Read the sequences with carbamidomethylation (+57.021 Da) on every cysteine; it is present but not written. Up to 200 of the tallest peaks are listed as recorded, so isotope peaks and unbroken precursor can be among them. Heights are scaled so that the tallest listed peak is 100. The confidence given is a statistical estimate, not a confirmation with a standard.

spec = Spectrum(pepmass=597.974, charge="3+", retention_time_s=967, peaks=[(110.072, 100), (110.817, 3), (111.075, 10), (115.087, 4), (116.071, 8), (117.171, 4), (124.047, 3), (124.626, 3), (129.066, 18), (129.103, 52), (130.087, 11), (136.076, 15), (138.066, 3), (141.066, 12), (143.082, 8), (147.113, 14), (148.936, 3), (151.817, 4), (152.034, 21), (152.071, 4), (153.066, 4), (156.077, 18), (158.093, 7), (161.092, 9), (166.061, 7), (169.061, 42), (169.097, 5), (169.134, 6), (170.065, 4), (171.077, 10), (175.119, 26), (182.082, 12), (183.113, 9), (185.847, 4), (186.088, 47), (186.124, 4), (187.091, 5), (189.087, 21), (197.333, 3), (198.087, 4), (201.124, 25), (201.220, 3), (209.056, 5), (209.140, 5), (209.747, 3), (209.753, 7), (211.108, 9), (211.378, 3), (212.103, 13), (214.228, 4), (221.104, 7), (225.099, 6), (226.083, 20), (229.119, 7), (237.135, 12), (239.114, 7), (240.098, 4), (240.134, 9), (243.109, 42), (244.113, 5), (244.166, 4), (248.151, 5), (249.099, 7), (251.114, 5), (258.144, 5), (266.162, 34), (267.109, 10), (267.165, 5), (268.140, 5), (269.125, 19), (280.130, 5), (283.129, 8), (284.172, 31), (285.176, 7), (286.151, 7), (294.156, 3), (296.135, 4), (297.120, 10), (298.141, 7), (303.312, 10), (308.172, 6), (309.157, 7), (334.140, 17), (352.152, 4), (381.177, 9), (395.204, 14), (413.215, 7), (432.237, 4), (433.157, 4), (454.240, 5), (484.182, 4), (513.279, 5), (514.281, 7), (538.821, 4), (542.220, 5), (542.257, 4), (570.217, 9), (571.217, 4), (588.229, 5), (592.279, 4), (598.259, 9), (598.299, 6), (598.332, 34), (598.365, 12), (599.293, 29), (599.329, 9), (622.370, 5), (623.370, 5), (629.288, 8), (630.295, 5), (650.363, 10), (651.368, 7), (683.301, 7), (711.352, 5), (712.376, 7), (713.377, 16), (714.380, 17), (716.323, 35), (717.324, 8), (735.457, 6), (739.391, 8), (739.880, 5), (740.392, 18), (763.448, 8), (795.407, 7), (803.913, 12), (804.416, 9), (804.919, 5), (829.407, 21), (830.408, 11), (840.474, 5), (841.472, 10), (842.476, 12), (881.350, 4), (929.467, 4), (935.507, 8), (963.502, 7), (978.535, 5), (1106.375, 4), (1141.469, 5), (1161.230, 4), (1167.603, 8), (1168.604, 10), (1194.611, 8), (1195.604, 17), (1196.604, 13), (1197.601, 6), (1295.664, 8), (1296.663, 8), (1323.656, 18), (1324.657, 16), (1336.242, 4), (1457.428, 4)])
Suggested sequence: GQGAPAREPVISSEEHK
Conf.: firm, 99%
Theoretical neutral mass: 1790.8911 Da | Explained intensity: 41% | Cleavages seen: 10 of 16 | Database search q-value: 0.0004 | Organism: Mus musculus | Neutral mass: 1790.900 Da
Peak labels:
147.113 y1
284.172 y2
413.215 y3
542.257 y4
629.288 y5
716.323 y6
829.407 y7
739.880 y13++
803.913 y15++
186.088 b2
243.109 b3
963.502 b10
129.103 y1-H2O
130.087 y1-NH3
266.162 y2-H2O
395.204 y3-H2O
795.407 y15-NH3++
169.061 b2-NH3
225.099 b3-H2O
226.083 b3-NH3
296.135 b4-H2O
297.120 b4-NH3
158.093 a2
935.507 a10
240.134 internal-APA
433.157 internal-SSEE
454.240 internal-PARE
650.363 internal-PAREPV
110.072 H immonium
111.075 H immonium isotope
170.065 b2-NH3 isotope
187.091 b2 isotope
244.113 b3 isotope
267.165 y2-H2O isotope
285.176 y2 isotope
630.295 y5 isotope
651.368 internal-PAREPV isotope
717.324 y6 isotope
804.416 y15++ isotope
804.919 y15++ 2nd isotope
830.408 y7 isotope

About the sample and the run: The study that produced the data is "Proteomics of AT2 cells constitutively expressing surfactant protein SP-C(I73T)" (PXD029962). Sample from Mus musculus. Recorded for this sample: strain: C57BL/6J; material: isolated lung alveolar type 2 cells; genotype: wild type (WT/CreERT). For digestion, trypsin was used. Instrument: Q Exactive HF (fragmentation by HCD).